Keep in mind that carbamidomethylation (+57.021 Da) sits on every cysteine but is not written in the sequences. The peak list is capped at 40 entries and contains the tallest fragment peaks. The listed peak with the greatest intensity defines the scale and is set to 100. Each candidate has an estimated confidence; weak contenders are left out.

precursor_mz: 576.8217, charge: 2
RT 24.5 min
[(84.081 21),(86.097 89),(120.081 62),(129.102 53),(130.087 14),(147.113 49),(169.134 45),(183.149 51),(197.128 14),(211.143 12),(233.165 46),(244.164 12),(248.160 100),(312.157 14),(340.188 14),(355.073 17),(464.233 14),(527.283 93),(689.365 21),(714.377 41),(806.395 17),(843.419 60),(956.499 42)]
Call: VPLEIHTDTK [99%]
Share of listed intensity explained: 79%
Cleavages seen: 7 of 9
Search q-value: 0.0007
Source protein: Uncharacterized protein C17orf78 homolog (Gm11437, Q5QR91)
Residues: 49-58
Organism: Mus musculus
Observed mass: 1151.629 Da
Residues the ladder does not order: I5-H6, T7-D8
Assignments: 84.081 = Imm-K-NH3; 86.097 = Imm-L/I; 129.102 = y1-H2O; 130.087 = y1-NH3; 147.113 = y1; 169.134 = a2; 183.149 = internal PL-CO; 197.128 = b2; 211.143 = internal PL; 248.160 = y2; 340.188 = internal PLE; 464.233 = y4; 527.283 = y9++; 714.377 = y6; 843.419 = y7; 956.499 = y8

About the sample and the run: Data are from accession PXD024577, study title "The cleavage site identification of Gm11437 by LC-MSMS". Species: Mus musculus. Experimental condition: strain: Sf9 cells; material: purified protein from culture medium (gel band); genotype: expression of mouse Gm11437-FLAG-His; extract: in-gel digestion. Digestion was done with trypsin. The instrument used was Q Exactive.